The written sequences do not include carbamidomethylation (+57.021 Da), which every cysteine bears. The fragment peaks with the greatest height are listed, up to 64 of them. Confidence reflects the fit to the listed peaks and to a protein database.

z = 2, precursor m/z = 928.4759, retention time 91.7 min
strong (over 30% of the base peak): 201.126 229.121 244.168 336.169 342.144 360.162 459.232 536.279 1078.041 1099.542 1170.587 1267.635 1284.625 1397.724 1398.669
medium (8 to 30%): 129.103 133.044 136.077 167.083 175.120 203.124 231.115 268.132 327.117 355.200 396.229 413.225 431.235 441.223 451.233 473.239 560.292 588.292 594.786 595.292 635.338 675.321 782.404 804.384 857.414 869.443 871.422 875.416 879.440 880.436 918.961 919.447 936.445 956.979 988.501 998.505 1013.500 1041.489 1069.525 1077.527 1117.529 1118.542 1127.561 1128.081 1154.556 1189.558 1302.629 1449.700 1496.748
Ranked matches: {"EVMVLNATESFVYEPK": 0.99}
Calculated mass: 1854.9074 Da | Error: +16.1 ppm | Cleavages seen: 10 of 15 | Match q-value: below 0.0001 | Protein match: Gamma-interferon-inducible protein 16 (IFI16, Q16666) | Residues: 579-594 | Order not fixed by the main ion series: E1-V2, S10-V12, Y13-E14, P15-K16
Ions assigned: y1-18 129.10 | immonium Y 136.08 | a2 201.13 | b2 229.12 | y2 244.17 | y3-18 355.20 | b3 360.16 | a4 431.24 | b4-18 441.22 | b4 459.23 | y4 536.28 | y7 869.44 | y8 998.51 | y9 1099.54 | y10 1170.59 | y11 1284.63 | y12 1397.72

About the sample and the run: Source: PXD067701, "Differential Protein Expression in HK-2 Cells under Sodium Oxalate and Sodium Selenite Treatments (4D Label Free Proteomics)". Species: Homo sapiens. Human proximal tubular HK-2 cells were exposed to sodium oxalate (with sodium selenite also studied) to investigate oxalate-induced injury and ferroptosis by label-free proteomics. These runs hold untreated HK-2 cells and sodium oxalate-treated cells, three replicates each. Sample details: strain: HK-2; material: cells; treatment: sodium oxalate. The enzyme used for digestion was trypsin. Instrument: Q Exactive; fragmentation: HCD.